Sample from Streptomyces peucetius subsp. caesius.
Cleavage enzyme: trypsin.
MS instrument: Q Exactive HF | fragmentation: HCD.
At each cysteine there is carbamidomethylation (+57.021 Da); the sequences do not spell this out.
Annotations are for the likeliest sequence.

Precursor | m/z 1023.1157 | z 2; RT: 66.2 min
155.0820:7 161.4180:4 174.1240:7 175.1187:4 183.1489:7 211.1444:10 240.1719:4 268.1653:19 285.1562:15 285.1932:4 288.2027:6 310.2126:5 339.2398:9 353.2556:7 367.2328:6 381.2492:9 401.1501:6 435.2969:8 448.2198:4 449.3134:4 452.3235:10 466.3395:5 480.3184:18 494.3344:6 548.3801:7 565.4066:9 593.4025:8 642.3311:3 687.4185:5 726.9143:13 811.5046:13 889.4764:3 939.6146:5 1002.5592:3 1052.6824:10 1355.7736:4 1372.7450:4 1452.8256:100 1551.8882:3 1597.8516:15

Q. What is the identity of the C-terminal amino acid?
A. R = arginine.

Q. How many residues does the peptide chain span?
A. Residues: 19.

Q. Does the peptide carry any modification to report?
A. None.

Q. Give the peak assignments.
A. y1 +R 175.1187; y2 +L 288.2027; y7 811.5046; y9 +IK 1052.6824; y12 +GMD 1355.7736; y13 +P 1452.8256; y13++ 726.9143; y14 +V 1551.8882; b4 381.2492; b5 +L 494.3344; b6 +V 593.4025; a4 353.2556; a5 466.3395; a6 565.4066; int. GP 155.0820; int. PL-CO 183.1489; int. PL 211.1444; int. LGP 268.1653; int. PLV 310.2126; int. IKP 339.2398; int. GPLV 367.2328; int. PGMD 401.1501; int. IKPL 452.3235; int. PGMDIK 642.3311

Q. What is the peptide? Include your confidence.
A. LLGPLVPGMDIKPLIAELR (0.99)

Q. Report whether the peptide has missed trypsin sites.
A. Count: 0.

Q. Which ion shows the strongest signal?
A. The signal at m/z 1452.8256 is annotated y13: the last 13 residues (PGMDIKPLIAELR), charge 1+.